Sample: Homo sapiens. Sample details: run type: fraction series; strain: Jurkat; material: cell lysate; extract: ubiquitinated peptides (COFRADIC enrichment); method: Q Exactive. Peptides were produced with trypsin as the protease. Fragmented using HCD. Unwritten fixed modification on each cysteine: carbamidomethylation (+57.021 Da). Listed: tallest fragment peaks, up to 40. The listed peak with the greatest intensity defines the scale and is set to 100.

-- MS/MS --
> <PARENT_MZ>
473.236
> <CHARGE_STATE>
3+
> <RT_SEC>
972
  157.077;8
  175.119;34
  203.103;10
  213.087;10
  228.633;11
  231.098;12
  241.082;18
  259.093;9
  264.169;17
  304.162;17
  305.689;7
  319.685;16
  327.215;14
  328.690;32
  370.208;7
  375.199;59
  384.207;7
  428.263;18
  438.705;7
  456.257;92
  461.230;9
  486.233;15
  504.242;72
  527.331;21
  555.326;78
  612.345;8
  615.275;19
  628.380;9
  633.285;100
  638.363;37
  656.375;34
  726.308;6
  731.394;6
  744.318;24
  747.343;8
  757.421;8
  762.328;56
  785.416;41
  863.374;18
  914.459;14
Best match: (ac)-RKEVTEEEAER
Match confidence: firm, 99%
Lower-ranked matches: none
Calculated monoisotopic mass: 1416.6845 Da; Backbone bonds with an ion: 9 of 10; From protein: Centrosomal protein of 131 kDa (CEP131, Q9UPN4); Residues: 253-263; Taxon: Homo sapiens; Stretches of unproven order: R1-K2
Labelled peaks:
175.119  y1 +R
304.162  y2 +E
375.199  y3 +A
504.242  y4 +E
633.285  y5 +E
762.328  y6 +E
863.374  y7 +T
327.215  b2 +(ac)-RK
456.257  b3 +E
228.633  b3²⁺
555.326  b4 +V
656.375  b5 +T
328.690  b5²⁺
785.416  b6 +E
914.459  b7 +E
486.233  y4-H2O
615.275  y5-H2O
744.318  y6-H2O
638.363  b5-H2O
319.685  b5-H2O²⁺
384.207  b6-H2O²⁺
428.263  a3
527.331  a4
628.380  a5
757.421  a6
203.103  internal TE-CO
213.087  internal TE-H2O
231.098  internal TE
241.082  internal EE-H2O
259.093  internal EE